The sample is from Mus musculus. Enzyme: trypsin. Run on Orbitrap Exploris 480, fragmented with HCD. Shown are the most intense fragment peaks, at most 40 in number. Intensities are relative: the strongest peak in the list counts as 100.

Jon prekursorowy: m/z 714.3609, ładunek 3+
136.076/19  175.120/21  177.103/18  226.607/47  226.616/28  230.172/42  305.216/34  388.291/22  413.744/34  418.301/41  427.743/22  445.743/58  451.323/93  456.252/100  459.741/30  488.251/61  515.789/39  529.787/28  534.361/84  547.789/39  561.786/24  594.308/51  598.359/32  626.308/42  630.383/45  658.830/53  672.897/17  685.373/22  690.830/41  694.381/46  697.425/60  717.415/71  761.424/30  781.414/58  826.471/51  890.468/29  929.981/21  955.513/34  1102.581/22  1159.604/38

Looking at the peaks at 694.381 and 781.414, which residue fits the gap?
The spacing of 87.033 matches serine (S), whose residue mass is 87.032.

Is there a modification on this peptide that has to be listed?
Yes. Modification list: a TMTpro tag on the N-terminus, oxidation on M2, oxidation on M11 and a TMTpro tag on K12.

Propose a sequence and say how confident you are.
1. (tmtpro)-LM(ox)ESHGFEEYM(ox)K(tmtpro)	almost certain, 99%

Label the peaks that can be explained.
ion	m/z
Y immonium	136.076
intact tag	305.216
b1	418.301
y1	451.323
b5^2	459.741
b6^2	488.251
y2-CH4SO	534.361
b7^2	561.786
y2	598.359
b8^2	626.308
b3-CH4SO	630.383
b9^2	690.830
b3	694.381
y3-CH4SO	697.425
b4-CH4SO	717.415
y3	761.424
b4	781.414
y4-CH4SO	826.471
y4	890.468
y5-CH4SO	955.513
y6-CH4SO	1102.581
y7-CH4SO	1159.604

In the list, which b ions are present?
b1, b3, b4, b5, b6, b7, b8 and b9.

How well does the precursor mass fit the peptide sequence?
The calculated m/z is 714.3561, so the error is +6.7 ppm.

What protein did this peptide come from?
Fatty acid-binding protein 5 (Fabp5, Q05816), residues 13 to 24.